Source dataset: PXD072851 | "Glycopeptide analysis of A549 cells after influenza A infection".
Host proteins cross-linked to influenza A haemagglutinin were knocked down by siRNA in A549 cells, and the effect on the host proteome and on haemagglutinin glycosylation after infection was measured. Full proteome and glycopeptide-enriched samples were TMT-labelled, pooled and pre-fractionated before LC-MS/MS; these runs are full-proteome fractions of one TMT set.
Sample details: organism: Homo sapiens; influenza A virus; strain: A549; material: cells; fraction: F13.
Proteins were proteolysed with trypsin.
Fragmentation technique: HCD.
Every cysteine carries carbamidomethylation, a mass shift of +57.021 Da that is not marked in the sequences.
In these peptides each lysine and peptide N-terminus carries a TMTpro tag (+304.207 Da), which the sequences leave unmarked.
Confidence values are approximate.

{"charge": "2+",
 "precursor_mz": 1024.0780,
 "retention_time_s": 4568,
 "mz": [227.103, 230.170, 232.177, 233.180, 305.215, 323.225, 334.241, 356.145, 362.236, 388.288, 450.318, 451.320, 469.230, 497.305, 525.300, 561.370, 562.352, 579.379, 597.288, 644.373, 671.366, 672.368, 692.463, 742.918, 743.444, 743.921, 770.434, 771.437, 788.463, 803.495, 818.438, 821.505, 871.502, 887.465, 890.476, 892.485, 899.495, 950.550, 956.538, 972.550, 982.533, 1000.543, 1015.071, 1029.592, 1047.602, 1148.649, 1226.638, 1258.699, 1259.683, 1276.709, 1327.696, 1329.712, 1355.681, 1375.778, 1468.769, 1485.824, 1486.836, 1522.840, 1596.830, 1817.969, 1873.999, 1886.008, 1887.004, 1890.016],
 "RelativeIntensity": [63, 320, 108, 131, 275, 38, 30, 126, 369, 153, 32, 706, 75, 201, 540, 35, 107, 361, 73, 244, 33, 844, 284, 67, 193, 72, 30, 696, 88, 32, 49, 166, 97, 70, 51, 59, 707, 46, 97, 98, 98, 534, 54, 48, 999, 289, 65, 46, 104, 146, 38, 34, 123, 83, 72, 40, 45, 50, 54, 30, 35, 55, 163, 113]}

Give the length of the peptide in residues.
12 residues in total.

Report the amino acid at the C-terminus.
K, lysine.

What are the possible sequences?
GYFVQTPEELQK (almost certain, 99%)

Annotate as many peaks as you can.
227.10 int(PE) | 305.22 whole tag | 334.24 a1 | 356.15 int(PEE) | 362.24 b1 | 451.32 y1 | 469.23 int(PEEL) | 497.31 a2 | 525.30 b2 | 561.37 y2-H2O | 562.35 y2-NH3 | 579.38 y2 | 597.29 int(PEELQ) | 644.37 a3 | 672.37 b3 | 692.46 y3 | 743.44 a4 | 771.44 b4 | 803.50 y4-H2O | 821.51 y4 | 871.50 a5 | 899.50 b5 | 950.55 y5 | 972.55 a6 | 982.53 b6-H2O | 1000.54 b6 | 1015.07 precursor-H2O 2+ | 1029.59 y6-H2O | 1047.60 y6 | 1148.65 y7 | 1226.64 b8 | 1258.70 y8-H2O | 1259.68 y8-NH3 | 1276.71 y8 | 1355.68 b9 | 1375.78 y9 | 1468.77 b10 | 1522.84 y10 | 1596.83 b11

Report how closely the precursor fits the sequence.
Theoretical m/z 1024.0714; mass error +6.4 ppm.